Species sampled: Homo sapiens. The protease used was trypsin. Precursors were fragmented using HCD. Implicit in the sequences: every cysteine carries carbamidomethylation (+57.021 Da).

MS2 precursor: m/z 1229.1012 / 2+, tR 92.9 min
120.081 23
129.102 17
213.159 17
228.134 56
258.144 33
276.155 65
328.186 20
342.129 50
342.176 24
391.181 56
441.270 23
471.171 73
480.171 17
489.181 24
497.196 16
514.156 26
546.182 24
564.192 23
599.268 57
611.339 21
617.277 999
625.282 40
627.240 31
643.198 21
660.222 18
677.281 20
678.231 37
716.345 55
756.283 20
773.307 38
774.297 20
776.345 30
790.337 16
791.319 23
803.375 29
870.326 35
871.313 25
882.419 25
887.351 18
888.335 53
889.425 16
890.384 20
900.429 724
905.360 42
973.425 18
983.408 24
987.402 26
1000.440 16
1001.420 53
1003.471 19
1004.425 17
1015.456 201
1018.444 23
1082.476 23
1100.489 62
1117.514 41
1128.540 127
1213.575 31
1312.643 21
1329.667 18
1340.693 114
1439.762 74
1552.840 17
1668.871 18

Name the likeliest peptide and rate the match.
LNNN[Deamidated]GFEDIVIVIDPSVPEDEK (0.95)

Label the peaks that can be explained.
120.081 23 imm F
129.102 17 y1-H2O
213.159 17 internal-IV
228.134 56 b2
258.144 33 y2-H2O
276.155 65 y2
328.186 20 internal-DIV
342.129 50 internal-PED
342.176 24 b3
391.181 56 y3
441.270 23 internal-DIVI
471.171 73 internal-PEDE
480.171 17 unknown
489.181 24 unknown
497.196 16 b5-NH3
514.156 26 unknown
546.182 24 unknown
564.192 23 unknown
599.268 57 y5-H2O
611.339 21 unknown
617.277 999 y5
625.282 40 internal-PSVPED
627.240 31 unknown
643.198 21 unknown
660.222 18 unknown
677.281 20 unknown
678.231 37 unknown
716.345 55 y6
756.283 20 unknown
773.307 38 b7-NH3
774.297 20 unknown
776.345 30 unknown
790.337 16 b7
791.319 23 unknown
803.375 29 y7
870.326 35 unknown
871.313 25 unknown
882.419 25 y8-H2O
887.351 18 b8-H2O
888.335 53 b8-NH3
889.425 16 unknown
890.384 20 unknown
900.429 724 y8
905.360 42 b8
973.425 18 unknown
983.408 24 unknown
987.402 26 unknown
1000.440 16 b9-H2O
1001.420 53 b9-NH3
1003.471 19 unknown
1004.425 17 unknown
1015.456 201 y9
1018.444 23 b9
1082.476 23 unknown
1100.489 62 b10-NH3
1117.514 41 b10
1128.540 127 y10
1213.575 31 b11-NH3
1312.643 21 b12-NH3
1329.667 18 b12
1340.693 114 y12
1439.762 74 y13
1552.840 17 y14
1668.871 18 unknown

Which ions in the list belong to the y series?
y2, y3, y5, y6, y7, y8, y9, y10, y12, y13 and y14.